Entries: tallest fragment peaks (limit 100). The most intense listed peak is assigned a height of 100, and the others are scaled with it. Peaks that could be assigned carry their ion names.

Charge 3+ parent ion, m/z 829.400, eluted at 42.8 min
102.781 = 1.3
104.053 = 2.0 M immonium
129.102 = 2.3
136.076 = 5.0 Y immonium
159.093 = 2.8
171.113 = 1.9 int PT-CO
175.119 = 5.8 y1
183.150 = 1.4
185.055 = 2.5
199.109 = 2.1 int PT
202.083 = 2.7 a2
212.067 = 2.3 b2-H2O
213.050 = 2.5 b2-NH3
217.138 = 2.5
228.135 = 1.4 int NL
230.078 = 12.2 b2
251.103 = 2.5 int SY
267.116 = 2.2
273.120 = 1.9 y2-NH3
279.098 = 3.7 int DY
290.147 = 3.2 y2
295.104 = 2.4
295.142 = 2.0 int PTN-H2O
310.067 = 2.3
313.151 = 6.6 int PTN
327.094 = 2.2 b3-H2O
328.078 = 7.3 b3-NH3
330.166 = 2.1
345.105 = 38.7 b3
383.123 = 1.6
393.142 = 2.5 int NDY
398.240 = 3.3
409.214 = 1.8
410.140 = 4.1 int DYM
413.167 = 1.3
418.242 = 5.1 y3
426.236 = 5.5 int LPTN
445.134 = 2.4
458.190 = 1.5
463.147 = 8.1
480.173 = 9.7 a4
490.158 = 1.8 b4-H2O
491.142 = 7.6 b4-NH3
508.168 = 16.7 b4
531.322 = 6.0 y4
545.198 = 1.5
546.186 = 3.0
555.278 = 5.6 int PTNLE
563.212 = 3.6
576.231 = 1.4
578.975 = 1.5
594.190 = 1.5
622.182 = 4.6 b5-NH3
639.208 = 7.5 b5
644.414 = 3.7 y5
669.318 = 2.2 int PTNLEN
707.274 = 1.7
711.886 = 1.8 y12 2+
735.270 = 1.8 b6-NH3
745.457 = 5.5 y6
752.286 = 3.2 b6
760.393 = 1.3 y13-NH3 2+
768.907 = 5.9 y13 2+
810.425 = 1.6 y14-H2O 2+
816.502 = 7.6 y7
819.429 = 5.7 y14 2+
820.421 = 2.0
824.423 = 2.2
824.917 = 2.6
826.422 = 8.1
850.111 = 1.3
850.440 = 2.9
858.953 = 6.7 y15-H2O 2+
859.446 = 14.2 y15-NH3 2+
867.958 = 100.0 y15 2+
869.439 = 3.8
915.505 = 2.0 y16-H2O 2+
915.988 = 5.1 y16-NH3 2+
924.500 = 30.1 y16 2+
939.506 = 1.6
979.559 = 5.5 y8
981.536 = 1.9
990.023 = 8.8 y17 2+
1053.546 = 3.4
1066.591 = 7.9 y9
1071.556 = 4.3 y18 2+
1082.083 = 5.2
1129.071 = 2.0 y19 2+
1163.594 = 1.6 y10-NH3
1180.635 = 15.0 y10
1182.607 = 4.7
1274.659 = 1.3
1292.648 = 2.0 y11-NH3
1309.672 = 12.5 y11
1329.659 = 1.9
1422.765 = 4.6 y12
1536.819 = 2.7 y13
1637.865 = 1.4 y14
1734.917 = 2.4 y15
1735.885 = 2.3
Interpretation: DNDYMLPTNLENSYATLLKDR
Match confidence: 99%
Elemental formula: C107H168N28O38S; Explained intensity: 82%; Backbone bonds with an ion: 19 of 20; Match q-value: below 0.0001; Organism: Cellulophaga lytica
Likely also present: TDLFENIGFNVAYR (2+, m/z 829.91): b3 330.166, y7 826.422, y8 939.506, y9 1053.546, y11 1329.659

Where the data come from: Organisms in this study: Cellulophaga lytica and Pseudosulfitobacter pseudonitzschiae. The study examines how coculture on agar affects the proteomes of the marine bacteria Pseudosulfitobacter pseudonitzschiae SW and Cellulophaga lytica PlyA2, which interact through microbial hitchhiking. Monocultures of each strain and cocultures were grown on rich marine agar, with four biological replicate plates per condition, and analysed by label-free shotgun proteomics. The proteins were cleaved with trypsin. Measured on Orbitrap Exploris 480 (HCD).